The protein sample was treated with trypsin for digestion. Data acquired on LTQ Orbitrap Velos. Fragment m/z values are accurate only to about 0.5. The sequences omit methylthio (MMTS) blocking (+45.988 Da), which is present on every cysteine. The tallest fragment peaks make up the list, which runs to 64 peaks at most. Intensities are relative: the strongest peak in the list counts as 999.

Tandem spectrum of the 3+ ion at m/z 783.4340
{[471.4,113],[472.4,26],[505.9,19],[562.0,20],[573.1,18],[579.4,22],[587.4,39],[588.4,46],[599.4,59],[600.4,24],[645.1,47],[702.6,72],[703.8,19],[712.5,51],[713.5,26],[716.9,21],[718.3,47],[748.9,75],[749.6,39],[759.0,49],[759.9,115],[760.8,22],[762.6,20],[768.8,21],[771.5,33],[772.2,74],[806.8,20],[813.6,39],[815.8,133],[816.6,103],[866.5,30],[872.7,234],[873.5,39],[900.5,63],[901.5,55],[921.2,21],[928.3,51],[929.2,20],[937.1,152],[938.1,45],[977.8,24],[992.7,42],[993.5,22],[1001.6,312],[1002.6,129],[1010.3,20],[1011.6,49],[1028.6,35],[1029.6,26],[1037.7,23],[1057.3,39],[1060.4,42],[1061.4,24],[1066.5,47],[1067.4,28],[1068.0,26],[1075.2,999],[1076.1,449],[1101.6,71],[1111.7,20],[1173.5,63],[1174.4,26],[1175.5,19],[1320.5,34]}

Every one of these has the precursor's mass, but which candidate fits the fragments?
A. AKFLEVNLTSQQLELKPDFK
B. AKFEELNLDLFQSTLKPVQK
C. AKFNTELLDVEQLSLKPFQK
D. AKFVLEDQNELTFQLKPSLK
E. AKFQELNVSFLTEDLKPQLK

AKFEELNLDLFQSTLKPVQK, candidate B. Ion types: b and y; matched: 5 for A, 24 for B, 6 for C, 8 for D and 8 for E.

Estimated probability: 0.99
Fragment annotation: 471.4 y4, 472.4 y4 13C, 599.4 y5, 600.4 y5 13C, 645.1 y11++, 702.6 y12++, 712.5 y6, 713.5 y6 13C, 718.3 b6, 759.0 y13++, 813.6 y7, 815.8 y14++, 872.7 y15++, 900.5 y8, 937.1 y16++, 1001.6 y17++, 1011.6 y9-NH3, 1037.7 b18++, 1060.4 b9, 1061.4 b9 13C, 1075.2 y18++, 1101.6 b19++, 1173.5 b10, 1174.4 b10 13C